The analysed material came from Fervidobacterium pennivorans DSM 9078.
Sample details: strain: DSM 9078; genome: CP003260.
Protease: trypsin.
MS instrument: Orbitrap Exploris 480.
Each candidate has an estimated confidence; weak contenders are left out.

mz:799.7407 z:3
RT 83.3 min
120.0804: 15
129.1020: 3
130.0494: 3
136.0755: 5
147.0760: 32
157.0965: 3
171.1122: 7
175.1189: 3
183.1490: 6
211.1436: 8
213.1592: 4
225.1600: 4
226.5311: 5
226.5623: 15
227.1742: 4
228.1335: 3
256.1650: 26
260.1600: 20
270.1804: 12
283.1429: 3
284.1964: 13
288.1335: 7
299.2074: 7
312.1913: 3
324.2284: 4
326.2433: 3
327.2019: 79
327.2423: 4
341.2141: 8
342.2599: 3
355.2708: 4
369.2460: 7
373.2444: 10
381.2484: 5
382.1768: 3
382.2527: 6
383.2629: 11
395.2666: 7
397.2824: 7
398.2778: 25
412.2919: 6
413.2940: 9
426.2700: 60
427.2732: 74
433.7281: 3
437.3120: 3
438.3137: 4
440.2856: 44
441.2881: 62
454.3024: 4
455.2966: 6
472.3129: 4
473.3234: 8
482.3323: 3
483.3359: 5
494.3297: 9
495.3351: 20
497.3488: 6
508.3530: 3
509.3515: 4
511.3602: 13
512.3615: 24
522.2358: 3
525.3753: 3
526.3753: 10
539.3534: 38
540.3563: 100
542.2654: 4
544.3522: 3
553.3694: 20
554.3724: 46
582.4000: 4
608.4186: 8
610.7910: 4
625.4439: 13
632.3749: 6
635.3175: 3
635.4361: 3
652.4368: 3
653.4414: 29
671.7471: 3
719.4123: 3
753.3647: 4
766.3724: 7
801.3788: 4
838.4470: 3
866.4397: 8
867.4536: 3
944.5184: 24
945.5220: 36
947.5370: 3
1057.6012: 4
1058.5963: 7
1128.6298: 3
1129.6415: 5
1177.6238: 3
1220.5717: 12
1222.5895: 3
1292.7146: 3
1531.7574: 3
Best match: not identified